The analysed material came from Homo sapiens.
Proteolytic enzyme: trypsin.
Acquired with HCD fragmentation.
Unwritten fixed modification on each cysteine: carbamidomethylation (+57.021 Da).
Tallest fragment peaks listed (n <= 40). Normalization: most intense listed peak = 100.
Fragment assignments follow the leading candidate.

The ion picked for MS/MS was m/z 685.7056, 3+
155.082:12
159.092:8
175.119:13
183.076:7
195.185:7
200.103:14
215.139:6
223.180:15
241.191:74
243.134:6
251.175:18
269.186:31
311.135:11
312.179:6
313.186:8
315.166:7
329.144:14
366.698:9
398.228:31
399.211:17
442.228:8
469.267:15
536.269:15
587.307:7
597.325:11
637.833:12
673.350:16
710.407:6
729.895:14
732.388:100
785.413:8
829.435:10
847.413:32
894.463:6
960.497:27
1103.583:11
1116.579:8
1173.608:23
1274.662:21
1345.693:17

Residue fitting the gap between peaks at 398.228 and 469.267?
The residue matching the gap of 71.039 is alanine (A), residue mass 71.037.

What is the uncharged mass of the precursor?
In daltons, 2054.095, from (m/z − 1.00728) × 3.

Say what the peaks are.
- 175.119: y1
- 200.103: internal AQ
- 215.139: internal LE-CO
- 241.191: a2
- 243.134: internal LE
- 251.175: b2-H2O
- 269.186: b2
- 311.135: internal EAQ-H2O
- 312.179: y2
- 313.186: internal AQI
- 315.166: internal TGGV
- 329.144: internal EAQ
- 366.698: y6²⁺
- 398.228: b3
- 399.211: y3
- 442.228: internal LEAQ
- 469.267: b4
- 536.269: y4
- 587.307: y11²⁺
- 597.325: b5
- 637.833: y12²⁺
- 673.350: y13²⁺
- 710.407: b6
- 729.895: y14²⁺
- 732.388: y6
- 785.413: y15-NH3²⁺
- 829.435: y16²⁺
- 847.413: y7
- 960.497: y8
- 1116.579: y10
- 1173.608: y11
- 1274.662: y12
- 1345.693: y13

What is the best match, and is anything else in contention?
1) (ac)-LLEAQIATGGVIDPVHSHR, 99%

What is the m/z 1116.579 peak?
The ion at m/z 1116.579 is y10, corresponding to the last 10 residues (GVIDPVHSHR), charge 1+.

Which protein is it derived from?
Plectin (PLEC, Q15149), residues 2942 to 2960; the same sequence is also encoded elsewhere (other genes: 1).

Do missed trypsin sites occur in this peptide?
Zero.